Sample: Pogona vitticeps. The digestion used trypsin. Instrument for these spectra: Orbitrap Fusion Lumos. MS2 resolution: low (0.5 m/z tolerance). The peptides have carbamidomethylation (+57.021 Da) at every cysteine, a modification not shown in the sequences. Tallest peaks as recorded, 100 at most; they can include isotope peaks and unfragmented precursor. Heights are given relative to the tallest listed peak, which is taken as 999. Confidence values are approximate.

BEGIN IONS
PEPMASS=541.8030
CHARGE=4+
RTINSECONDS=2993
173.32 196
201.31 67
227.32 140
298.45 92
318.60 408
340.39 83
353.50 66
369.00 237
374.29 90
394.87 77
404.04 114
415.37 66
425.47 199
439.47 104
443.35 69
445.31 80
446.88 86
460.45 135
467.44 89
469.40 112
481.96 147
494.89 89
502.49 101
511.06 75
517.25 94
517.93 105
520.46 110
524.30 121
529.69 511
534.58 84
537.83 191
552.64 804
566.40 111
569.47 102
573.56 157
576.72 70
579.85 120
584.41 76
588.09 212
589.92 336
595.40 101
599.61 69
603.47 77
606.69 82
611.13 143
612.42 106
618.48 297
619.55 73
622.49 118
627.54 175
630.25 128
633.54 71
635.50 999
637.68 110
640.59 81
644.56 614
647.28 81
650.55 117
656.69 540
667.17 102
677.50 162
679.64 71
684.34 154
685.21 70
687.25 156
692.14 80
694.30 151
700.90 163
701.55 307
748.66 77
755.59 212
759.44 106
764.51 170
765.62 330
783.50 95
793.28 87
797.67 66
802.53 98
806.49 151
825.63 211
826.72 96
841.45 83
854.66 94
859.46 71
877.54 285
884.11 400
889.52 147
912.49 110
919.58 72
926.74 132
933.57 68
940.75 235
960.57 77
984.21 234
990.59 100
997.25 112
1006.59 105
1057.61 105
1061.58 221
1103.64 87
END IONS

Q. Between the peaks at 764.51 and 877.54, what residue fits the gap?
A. Gap 113.03: leucine or isoleucine (L/I), residue mass 113.08.

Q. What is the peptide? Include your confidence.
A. GTYRAKEIAAPELEPLHLR
Certainty: 0.99
Next best: -

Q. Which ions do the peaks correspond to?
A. y5 635.50 | y9^2 552.64 | b12^2 644.56 | y5^2 318.60 | b14^2 765.62 | y7 877.54 | b10 1061.58 | y10^2 588.09 | y6 764.51 | b13^2 700.90 | b6 677.50 | b7 806.49 | b8^2 460.45 | b11^2 579.85 | y8 1006.59 | y7^2 439.47 | b9 990.59 | y9 1103.64 | b8 919.58

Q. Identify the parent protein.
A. Titin (TTN, A0ABM5EUM0), residues 1612 to 1630.

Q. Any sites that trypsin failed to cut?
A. 2 (after R4 and K6).

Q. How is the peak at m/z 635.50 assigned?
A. The m/z 635.50 peak is y5, meaning the last 5 residues (PLHLR), charge 1+.

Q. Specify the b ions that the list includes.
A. b6, b7, b8, b9, b10, b11, b12, b13 and b14.